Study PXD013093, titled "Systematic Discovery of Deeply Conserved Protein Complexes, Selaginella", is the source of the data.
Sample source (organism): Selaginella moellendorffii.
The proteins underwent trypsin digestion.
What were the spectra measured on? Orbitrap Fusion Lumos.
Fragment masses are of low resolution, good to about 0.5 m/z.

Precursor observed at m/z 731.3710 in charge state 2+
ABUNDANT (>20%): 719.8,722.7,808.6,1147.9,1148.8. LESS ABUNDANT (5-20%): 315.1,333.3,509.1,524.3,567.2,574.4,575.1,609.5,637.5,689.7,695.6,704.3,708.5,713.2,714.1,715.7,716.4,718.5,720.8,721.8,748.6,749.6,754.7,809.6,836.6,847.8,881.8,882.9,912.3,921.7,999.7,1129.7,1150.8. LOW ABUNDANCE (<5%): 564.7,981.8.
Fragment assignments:
| m/z | ion |
|---|---|
| 333.3 | y3 +SAR |
| 609.5 | y5 +YI |
| 808.6 | y7 +AQ |
| 921.7 | y8 +L |
| 1147.9 | y10 +PE |
| 574.4 | y10^2 |
| 524.3 | b5-NH3 |
| 637.5 | b6-NH3 |
| 708.5 | b7-NH3 |
| 836.6 | b8-NH3 |
| 999.7 | b9-NH3 |
| 722.7 | p-H2O^2 |
| 809.6 | y7 iso1 |
| 1148.8 | y10 iso1 |
Assignment: QGEPELAQYISAR 90%
Modifications: none
Molecular formula: C63H100N18O22
Monoisotopic mass: 1460.7260 Da
Error: +1.0 ppm
Share of listed intensity explained: 54%
Backbone bonds with an ion: 5 of 12
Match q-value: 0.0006
Residues the ladder does not order: Q1-E3, P4-E5, A7-Q8, Y9-I10, S11-R13